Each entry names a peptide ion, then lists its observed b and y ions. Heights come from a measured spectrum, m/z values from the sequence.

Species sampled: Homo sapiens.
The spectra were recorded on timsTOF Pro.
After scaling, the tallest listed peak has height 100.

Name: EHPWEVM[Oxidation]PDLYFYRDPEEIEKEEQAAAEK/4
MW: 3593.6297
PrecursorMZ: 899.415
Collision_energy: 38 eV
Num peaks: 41
267.109 100 b2
347.193 48 y3
364.162 10 b3
418.230 19 y4
438.209 23 y8^2
463.197 32 b7^2
489.267 22 y5
502.256 65 y9^2
550.241 23 b4
566.778 34 y10^2
569.237 25 b9^2
617.325 26 y6
623.320 22 y11^2
625.779 38 b10^2
679.283 26 b5
687.841 33 y12^2
746.368 35 y7
778.352 37 b6
800.889 91 y14^2
858.402 27 y15^2
862.377 18 b13^2
875.411 39 y8
925.387 9 b7
940.427 4 b14^2
997.941 30 b15^2
1003.505 29 y9
1017.984 14 y17^2
1091.519 23 y18^2
1110.988 11 b17^2
1132.548 23 y10
1137.467 9 b9
1173.050 33 y19^2
1175.510 20 b18^2
1229.592 10 y20^2
1232.052 23 b19^2
1287.106 20 y21^2
1296.573 10 b20^2
1335.632 55 y22^2
1409.150 11 y23^2
1458.684 16 y24^2
1523.205 22 y25^2

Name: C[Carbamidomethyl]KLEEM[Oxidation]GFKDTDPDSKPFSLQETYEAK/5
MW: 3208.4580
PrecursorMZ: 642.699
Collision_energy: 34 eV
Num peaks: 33
218.150 8 y2
289.133 71 b2
347.193 46 y3
402.217 78 b3
506.217 57 b8^2
510.256 100 y4
531.260 92 b4
534.764 37 y9^2
570.265 44 b9^2
611.304 73 y5
627.778 37 b10^2
660.302 59 b5
678.302 54 b11^2
735.816 42 b12^2
740.346 49 y6
784.342 49 b13^2
807.338 39 b6
821.902 27 y14^2
841.855 32 b14^2
864.359 34 b7
868.405 23 y7
885.371 35 b15^2
949.419 38 b16^2
981.489 16 y8
1011.427 31 b8
1035.979 56 y18^2
1068.521 32 y9
1071.479 51 b18^2
1215.589 6 y10
1254.549 22 b10
1312.642 24 y11
1355.597 15 b11
1470.624 15 b12

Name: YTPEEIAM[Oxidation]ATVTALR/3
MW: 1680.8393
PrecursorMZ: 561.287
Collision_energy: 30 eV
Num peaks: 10
359.240 23 y3
460.288 100 y4
559.356 43 y5
620.256 51 b5
660.404 8 y6
709.371 35 y13^2
731.441 28 y7
804.377 19 b7
949.514 34 y9
1191.640 37 y11

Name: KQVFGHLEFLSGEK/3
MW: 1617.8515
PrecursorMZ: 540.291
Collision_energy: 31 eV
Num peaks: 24
276.155 90 y2
333.177 87 y3
340.684 64 y6^2
349.193 71 b6^2
356.229 26 b3
405.206 34 y7^2
405.735 49 b7^2
420.209 82 y4
461.748 73 y8^2
470.256 63 b8^2
530.277 79 y9^2
533.293 55 y5
543.790 100 b9^2
558.788 49 y10^2
560.319 52 b5
632.322 19 y11^2
680.361 74 y6
681.856 52 y12^2
697.378 44 b6
736.880 37 b13^2
809.404 47 y7
922.488 87 y8
1059.547 18 y9
1116.568 59 y10

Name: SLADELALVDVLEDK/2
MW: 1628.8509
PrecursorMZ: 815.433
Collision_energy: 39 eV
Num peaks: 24
201.123 15 b2
262.140 11 y2
272.160 15 b3
387.187 28 b4
391.182 20 y3
504.266 45 y4
516.230 55 b5
603.335 22 y5
629.314 29 b6
700.351 32 b7
718.362 58 y6
813.435 14 b8
817.430 77 y7
912.504 5 b9
930.514 73 y8
1001.551 100 y9
1027.531 2 b10
1114.635 39 y10
1126.599 3 b11
1239.683 2 b12
1243.678 9 y11
1358.705 11 y12
1368.726 1 b13
1429.742 5 y13

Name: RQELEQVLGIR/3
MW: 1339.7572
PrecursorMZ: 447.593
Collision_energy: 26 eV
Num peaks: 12
285.167 16 b2
345.224 36 y3
414.210 55 b3
458.309 100 y4
527.288 28 b9^2
527.294 62 b4
557.377 47 y5
656.336 51 b5
685.436 24 y6
784.395 34 b6
814.478 13 y7
883.463 26 b7

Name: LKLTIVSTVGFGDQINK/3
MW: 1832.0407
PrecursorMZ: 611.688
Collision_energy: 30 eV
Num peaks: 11
261.156 37 y2
502.298 48 y4
569.402 100 b5
617.325 40 y5
668.471 84 b6
674.347 72 y6
821.415 81 y7
856.550 34 b8
878.437 52 y8
1012.640 56 b10
1165.585 51 y11

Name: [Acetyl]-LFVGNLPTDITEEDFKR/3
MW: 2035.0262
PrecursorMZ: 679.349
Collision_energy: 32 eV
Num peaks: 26
303.170 81 b2
303.214 30 y2
402.239 26 b3
450.282 34 y3
459.260 22 b4
462.725 57 y7^2
519.267 43 y8^2
565.309 28 y4
573.303 76 b5
576.780 43 y9^2
627.304 48 y10^2
675.830 85 y11^2
686.387 56 b6
694.352 41 y5
732.372 100 y12^2
789.394 43 y13^2
817.905 34 y14^2
823.394 33 y6
867.439 70 y15^2
924.442 79 y7
940.973 29 y16^2
1037.526 30 y8
1152.553 31 y9
1253.601 29 y10
1350.654 41 y11
1634.802 20 y14

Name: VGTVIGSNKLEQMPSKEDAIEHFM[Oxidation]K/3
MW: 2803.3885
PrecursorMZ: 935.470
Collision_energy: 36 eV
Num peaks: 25
258.145 82 b3
294.148 54 y2
357.213 77 b4
441.217 55 y3
470.297 45 b5
568.258 77 y9^2
578.276 27 y4
613.841 63 b12^2
707.318 30 y5
724.348 30 y12^2
728.394 52 b8
820.402 80 y6
856.489 75 b9
891.439 10 y7
899.972 58 b17^2
918.419 100 y15^2
957.485 86 b18^2
969.573 21 b10
974.961 47 y16^2
1096.030 23 y18^2
1139.546 48 y19^2
1168.057 67 y20^2
1182.597 59 b22^2
1224.599 60 y21^2
1226.674 25 b12

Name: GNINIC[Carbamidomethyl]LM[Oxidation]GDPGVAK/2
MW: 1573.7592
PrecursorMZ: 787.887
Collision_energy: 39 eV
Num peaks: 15
285.156 68 b3
374.240 22 y4
399.199 31 b4
471.293 100 y5
512.283 38 b5
586.320 27 y6
643.341 8 y7
672.313 27 b6
785.397 20 b7
790.376 27 y8
903.460 8 y9
1063.491 34 y10
1104.481 7 b10
1176.575 26 y11
1290.618 26 y12

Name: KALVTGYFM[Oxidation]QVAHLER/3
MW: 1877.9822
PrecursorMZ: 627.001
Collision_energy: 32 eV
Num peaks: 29
277.656 55 y4^2
304.162 16 y2
412.292 16 b4
417.246 93 y3
440.750 41 b8^2
500.256 88 y8^2
513.340 31 b5
514.268 29 b9^2
554.305 62 y4
570.361 40 b6
573.790 33 y9^2
625.342 100 y5
627.831 6 b11^2
655.322 51 y10^2
683.832 23 y11^2
724.410 63 y6
733.424 50 b7
734.356 35 y12^2
783.890 54 y13^2
840.432 30 y14^2
852.469 18 y7
880.493 32 b8
999.504 28 y8
1027.528 49 b9
1146.572 6 y9
1155.587 24 b10
1254.655 8 b11
1325.692 31 b12
1366.657 28 y11

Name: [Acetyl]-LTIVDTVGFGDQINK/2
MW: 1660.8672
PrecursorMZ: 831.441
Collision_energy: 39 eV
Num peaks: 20
257.150 100 b2
261.156 37 y2
370.234 43 b3
374.240 21 y3
469.302 40 b4
502.298 34 y4
584.329 48 b5
617.325 18 y5
674.347 62 y6
685.377 66 b6
784.445 68 b7
821.415 70 y7
841.467 10 b8
878.437 73 y8
977.505 29 y9
1045.556 23 b10
1078.553 52 y10
1193.580 40 y11
1292.648 20 y12
1401.726 31 b13

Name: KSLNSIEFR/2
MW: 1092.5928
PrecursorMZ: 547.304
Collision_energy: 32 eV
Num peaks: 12
216.134 8 b2
322.187 54 y2
329.218 24 b3
451.230 36 y3
564.314 65 y4
643.377 21 b6
651.346 69 y5
765.389 54 y6
772.420 24 b7
878.473 100 y7
919.488 17 b8
965.505 73 y8

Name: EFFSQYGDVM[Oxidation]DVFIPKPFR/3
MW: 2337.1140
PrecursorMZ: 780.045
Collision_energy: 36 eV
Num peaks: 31
277.118 30 b2
322.698 23 y5^2
379.240 13 y6^2
419.240 52 y3
424.187 12 b3
452.774 16 y7^2
502.308 37 y8^2
511.219 8 b4
547.335 14 y4
559.821 13 y9^2
633.339 14 y10^2
639.277 21 b5
644.388 100 y5
682.873 23 y11^2
740.387 11 y12^2
757.472 20 y6
768.898 49 y13^2
802.341 3 b6
850.429 42 y14^2
859.362 17 b7
904.540 27 y7
914.459 20 y15^2
957.975 25 y16^2
960.448 13 b16^2
974.389 5 b8
1003.609 12 y8
1031.509 14 y17^2
1073.457 6 b9
1082.508 13 b18^2
1118.636 14 y9
1265.671 2 y10